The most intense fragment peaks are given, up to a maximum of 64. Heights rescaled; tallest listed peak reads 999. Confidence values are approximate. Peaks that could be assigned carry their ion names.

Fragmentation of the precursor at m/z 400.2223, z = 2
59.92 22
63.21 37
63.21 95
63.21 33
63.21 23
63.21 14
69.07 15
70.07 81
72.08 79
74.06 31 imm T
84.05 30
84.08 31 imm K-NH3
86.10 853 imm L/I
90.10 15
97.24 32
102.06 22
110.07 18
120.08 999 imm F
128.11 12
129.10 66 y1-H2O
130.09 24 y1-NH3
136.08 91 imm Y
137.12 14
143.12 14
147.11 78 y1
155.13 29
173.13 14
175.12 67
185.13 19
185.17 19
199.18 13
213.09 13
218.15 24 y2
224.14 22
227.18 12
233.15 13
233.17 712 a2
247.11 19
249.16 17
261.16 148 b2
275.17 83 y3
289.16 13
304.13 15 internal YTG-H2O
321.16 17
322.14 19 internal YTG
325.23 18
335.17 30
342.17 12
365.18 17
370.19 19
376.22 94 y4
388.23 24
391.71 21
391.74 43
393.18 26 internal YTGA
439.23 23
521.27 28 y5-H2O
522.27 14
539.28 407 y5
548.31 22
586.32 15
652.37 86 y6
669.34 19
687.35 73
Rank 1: FLYTGAK, confident, 99%
Formula: C39H58N8O10 | Monoisotopic mass: 798.4276 Da | Error: +3.1 ppm | From protein: LD17611p (U3-55K, Q8MSW9) | Species: Drosophila melanogaster | Observed mass: 798.430 Da

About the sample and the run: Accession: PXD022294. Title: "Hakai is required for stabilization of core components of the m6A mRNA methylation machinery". Organism of origin: Drosophila melanogaster. Digestion: trypsin. MS instrument: Q Exactive Plus | fragmentation: HCD.